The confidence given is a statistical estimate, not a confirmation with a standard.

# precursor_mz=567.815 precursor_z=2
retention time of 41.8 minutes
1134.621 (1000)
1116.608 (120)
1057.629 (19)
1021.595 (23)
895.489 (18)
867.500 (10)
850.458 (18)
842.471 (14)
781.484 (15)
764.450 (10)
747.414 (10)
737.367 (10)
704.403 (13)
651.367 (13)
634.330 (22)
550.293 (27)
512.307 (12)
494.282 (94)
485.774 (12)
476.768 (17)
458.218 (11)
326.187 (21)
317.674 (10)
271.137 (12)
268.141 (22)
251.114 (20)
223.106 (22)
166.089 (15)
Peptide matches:
1) QRINRIMGF [very strong]
Calculated mass: 1133.6128 Da
Explained intensity: 79%
Backbone bonds with an ion: 5 of 8
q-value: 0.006
Observed mass: 1133.615 Da
Peak annotations: y(1) at 166.089 | y(2) at 223.106 | y(6) at 737.367 | y(7) at 850.458 | b(6) at 781.484 | b(2)-NH3 at 268.141 | b(4)-H2O at 494.282 | b(5)-NH3 at 651.367 | b(5)-NH3²⁺ at 326.187 | b(6)-NH3 at 764.450 | b(7)-NH3 at 895.489 | b(8)-NH3²⁺ at 476.768 | prec at 1134.621

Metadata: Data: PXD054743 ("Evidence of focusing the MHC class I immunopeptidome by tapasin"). Sample source (organism): Homo sapiens. Conditions of this sample: strain: LCL 721.220; material: B-lymphoblast cell line; genotype: HLA-B*44:05 with tapasin; extract: MHC class I immunoaffinity purified peptides, acid eluted; fraction: 1. Proteolytic digestion was not part of the sample preparation. Tandem mass spectra were obtained on TripleTOF 5600.